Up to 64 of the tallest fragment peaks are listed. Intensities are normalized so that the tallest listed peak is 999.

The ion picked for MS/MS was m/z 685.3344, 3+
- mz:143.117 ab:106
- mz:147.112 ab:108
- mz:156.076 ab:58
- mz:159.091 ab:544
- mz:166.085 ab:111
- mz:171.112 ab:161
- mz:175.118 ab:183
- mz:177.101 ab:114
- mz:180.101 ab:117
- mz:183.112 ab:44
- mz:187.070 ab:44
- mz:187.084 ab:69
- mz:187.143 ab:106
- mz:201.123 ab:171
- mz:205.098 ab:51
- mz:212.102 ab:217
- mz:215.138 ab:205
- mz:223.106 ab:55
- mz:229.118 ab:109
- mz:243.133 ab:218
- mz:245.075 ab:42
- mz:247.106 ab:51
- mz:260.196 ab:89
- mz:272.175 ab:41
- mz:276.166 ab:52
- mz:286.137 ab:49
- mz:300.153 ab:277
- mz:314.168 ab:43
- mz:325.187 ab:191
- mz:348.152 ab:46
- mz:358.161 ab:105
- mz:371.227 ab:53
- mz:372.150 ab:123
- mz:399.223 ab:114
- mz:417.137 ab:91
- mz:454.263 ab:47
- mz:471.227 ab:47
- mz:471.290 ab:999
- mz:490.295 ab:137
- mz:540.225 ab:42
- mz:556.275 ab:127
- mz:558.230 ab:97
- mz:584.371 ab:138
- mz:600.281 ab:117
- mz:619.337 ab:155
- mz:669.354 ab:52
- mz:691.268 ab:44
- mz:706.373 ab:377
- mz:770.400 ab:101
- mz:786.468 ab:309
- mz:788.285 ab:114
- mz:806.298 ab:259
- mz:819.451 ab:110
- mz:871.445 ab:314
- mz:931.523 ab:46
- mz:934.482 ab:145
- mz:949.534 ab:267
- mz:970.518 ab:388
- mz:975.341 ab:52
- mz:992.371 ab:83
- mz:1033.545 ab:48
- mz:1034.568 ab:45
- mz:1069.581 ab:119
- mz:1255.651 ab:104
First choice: (cam)-SGTSWDDWLYTTLPNLK
Confidence: likely
Alternatives: none
Labelled peaks:
y4 471.290
imm. W 159.091
y7 786.468
y8 949.534
b7 806.298
internal LPN 325.187
y5 584.371
b4-18 372.150
b7-18 788.285
y1 147.112
b5-18 558.230
internal WDD 417.137
y2 260.196
b8 992.371
y4-17 454.263
y8-18 931.523
b6 691.268

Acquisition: Sample: Phaeodactylum tricornutum. Sample conditions: material: cells. Proteins were digested with trypsin. Acquisition instrument: Q Exactive Plus.